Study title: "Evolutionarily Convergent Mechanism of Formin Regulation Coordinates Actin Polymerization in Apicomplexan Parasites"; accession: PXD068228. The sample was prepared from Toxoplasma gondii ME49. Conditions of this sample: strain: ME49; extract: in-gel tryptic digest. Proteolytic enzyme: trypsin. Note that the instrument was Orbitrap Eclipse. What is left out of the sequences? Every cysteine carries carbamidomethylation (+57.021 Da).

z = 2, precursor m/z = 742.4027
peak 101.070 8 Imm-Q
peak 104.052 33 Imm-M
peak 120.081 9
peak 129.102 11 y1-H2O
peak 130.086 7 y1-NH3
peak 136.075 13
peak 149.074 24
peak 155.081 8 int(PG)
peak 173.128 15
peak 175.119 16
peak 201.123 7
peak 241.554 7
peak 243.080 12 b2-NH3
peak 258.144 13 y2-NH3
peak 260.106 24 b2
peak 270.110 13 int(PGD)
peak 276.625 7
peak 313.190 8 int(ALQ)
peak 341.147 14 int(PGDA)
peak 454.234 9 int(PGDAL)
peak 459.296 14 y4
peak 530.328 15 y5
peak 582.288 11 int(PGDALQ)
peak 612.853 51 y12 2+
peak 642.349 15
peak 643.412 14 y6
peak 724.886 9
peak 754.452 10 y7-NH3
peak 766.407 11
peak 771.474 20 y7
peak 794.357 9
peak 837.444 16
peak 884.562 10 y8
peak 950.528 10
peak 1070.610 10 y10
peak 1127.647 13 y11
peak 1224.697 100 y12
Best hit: MQPGDALQLAALQK
Match confidence: very strong
PTMs: none; Elemental formula: C64H110N18O20S; Error: +3.0 ppm; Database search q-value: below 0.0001; Observed mass: 1482.791 Da; Order taken from the database: M1-Q2, D5-A6, A11-K14